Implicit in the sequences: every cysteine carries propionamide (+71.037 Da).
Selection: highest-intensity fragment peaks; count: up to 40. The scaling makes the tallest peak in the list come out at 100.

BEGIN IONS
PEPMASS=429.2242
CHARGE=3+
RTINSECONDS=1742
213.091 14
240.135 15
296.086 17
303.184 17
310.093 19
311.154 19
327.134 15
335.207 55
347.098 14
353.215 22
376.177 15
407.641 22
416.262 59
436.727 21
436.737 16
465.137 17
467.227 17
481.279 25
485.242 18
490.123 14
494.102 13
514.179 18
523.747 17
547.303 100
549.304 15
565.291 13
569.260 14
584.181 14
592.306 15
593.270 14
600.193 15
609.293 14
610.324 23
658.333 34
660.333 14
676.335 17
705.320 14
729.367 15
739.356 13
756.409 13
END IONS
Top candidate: [Glu->pyro-Glu]-EKLQEEMLQR [moderate]
Neutral mass: 1284.651 Da
Assignments: y3 416.262, y4 547.303, y5 676.335, y7^2 467.227, b2 240.135, b3 353.215, b4 481.279, b5 610.324, b6 739.356, y5-H2O 658.333, b3-H2O 335.207, b5-H2O 592.306

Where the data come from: Organism: Homo sapiens. Recorded for this sample: material: cerebral cortex; clinical group: Alzheimer disease; extract: sarkosyl-insoluble fraction. Digestion was done with trypsin. The instrument in this experiment was timsTOF Pro.